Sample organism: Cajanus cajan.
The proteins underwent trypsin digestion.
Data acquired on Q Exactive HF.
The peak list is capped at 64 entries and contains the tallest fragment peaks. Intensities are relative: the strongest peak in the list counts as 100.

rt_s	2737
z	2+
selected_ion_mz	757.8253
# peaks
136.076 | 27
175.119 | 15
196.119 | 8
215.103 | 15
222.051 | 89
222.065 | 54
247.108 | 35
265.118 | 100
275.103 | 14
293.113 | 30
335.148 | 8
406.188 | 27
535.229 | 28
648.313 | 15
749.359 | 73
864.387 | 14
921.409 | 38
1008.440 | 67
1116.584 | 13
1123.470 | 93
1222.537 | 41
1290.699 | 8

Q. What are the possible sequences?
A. EYVDSGDTLEAC[Carbamidomethyl]R
Confidence in the match: confident, 99%

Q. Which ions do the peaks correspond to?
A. 136.076 immonium Y | 175.119 y1 | 215.103 internal-VD | 265.118 a2 | 275.103 b2-H2O | 293.113 b2 | 335.148 y2 | 406.188 y3 | 535.229 y4 | 648.313 y5 | 749.359 y6 | 864.387 y7 | 921.409 y8 | 1008.440 y9 | 1123.470 y10 | 1222.537 y11

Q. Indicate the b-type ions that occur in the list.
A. b2.

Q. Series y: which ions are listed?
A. y1, y2, y3, y4, y5, y6, y7, y8, y9, y10 and y11.